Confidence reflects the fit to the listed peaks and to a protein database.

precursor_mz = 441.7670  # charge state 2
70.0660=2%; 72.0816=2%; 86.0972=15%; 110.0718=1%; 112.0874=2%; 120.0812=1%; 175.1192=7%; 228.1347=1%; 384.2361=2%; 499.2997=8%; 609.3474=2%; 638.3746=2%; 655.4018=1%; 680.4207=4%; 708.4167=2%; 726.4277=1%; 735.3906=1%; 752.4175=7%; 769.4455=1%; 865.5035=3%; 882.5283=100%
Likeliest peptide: INRPQVR - very high, 99%
Modifications: none; Elemental formula: C37H67N15O10; Theoretical neutral mass: 881.5195 Da; Precursor error: -0.1 ppm; Bonds covered: 5 of 6; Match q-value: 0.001; Protein: 1,4-dihydroxy-2-naphthoyl-CoA synthase (menB, A0A7H8UEQ3); Location: 39-45
Peaks accounted for:
- 175.1192: y1
- 499.2997: y4
- 655.4018: y5
- 769.4455: y6
- 228.1347: b2
- 384.2361: b3
- 609.3474: b5
- 708.4167: b6
- 638.3746: y5-NH3
- 752.4175: y6-NH3
- 680.4207: a6
- 882.5283: parent
- 70.0660: imm P
- 72.0816: imm V
- 86.0972: imm L/I
- 112.0874: imm R-NH3

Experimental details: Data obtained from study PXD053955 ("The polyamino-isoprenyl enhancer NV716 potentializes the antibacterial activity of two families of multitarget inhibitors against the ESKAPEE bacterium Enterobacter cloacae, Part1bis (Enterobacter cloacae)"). Material from Enterobacter cloacae was analysed. Recorded for this sample: strain: ATCC 23355; material: cell lysate; extract: streptavidin enrichment of click-labelled proteins. Proteolysis was carried out with trypsin. MS/MS acquired on Q Exactive Plus. Peaks come from MaxQuant's processed lists, in which most multiply charged fragments are given as 1+.